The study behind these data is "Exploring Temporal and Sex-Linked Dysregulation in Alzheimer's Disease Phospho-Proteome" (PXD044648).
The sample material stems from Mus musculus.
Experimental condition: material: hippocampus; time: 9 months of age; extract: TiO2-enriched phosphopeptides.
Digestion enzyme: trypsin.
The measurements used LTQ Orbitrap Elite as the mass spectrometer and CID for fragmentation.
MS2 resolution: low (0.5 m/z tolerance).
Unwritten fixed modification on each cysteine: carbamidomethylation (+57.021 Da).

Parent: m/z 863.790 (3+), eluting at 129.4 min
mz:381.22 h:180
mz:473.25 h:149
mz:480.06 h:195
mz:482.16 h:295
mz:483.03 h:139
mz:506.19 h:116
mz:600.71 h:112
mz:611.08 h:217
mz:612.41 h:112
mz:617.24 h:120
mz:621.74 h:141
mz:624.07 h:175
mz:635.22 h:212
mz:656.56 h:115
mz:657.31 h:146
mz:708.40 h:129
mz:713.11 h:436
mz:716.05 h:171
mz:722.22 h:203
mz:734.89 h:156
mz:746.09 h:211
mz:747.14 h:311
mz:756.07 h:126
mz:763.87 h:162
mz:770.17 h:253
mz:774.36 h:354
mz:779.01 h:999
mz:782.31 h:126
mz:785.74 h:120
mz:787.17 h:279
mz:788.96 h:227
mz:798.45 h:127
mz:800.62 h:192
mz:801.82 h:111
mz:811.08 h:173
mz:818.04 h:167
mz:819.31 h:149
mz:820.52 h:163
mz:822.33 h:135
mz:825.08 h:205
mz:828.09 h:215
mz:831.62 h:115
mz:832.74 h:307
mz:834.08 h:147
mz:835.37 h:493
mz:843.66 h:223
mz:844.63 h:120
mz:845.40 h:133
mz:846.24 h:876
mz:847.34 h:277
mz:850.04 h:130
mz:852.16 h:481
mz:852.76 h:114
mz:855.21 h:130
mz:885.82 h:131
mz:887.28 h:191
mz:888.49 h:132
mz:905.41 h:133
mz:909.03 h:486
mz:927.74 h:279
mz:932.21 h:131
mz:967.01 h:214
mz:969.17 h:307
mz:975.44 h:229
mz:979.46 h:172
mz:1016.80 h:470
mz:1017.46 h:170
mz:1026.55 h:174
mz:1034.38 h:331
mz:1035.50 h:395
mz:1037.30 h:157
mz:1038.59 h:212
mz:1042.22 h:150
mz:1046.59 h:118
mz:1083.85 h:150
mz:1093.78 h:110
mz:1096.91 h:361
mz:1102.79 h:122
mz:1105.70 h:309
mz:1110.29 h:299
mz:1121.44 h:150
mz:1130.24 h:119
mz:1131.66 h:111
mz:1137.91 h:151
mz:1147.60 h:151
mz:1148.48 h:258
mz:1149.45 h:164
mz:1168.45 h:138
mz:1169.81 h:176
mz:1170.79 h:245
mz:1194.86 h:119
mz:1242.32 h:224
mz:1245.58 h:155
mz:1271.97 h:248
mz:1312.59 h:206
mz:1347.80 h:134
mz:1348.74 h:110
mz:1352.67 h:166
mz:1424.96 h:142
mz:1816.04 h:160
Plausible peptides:
* YTQEIFSFLISLIFIYETFSK [99%]
Elemental formula: C128H185N23O34
Calculated monoisotopic mass: 2588.3454 Da
Intensity explained: 19%
Bond coverage: 10 of 20
Organism: Mus musculus
Observed mass: 2588.348 Da
Order not fixed by the main ion series: Y1-I5, S7-I10, S11-L12, F19-K21
Annotated peaks:
| m/z | ion |
|---|---|
| 381.22 | y3 +FSK |
| 482.16 | y4 +T |
| 611.08 | y5 +E |
| 774.36 | y6 +Y |
| 887.28 | y7 +I |
| 1034.38 | y8 +F |
| 1147.60 | y9 +I |
| 1347.80 | y11 +SL |
| 635.22 | b5 |
| 782.31 | b6 +F |
| 852.16 | b14²⁺ |
| 1816.04 | b15 +I |
| 1017.46 | y8-NH3 |
| 969.17 | y16-H2O²⁺ |
| 617.24 | b5-H2O |
| 713.11 | b12-H2O²⁺ |
| 621.74 | b10²⁺ or y10-H2O²⁺ |
| 1348.74 | y11 iso1 |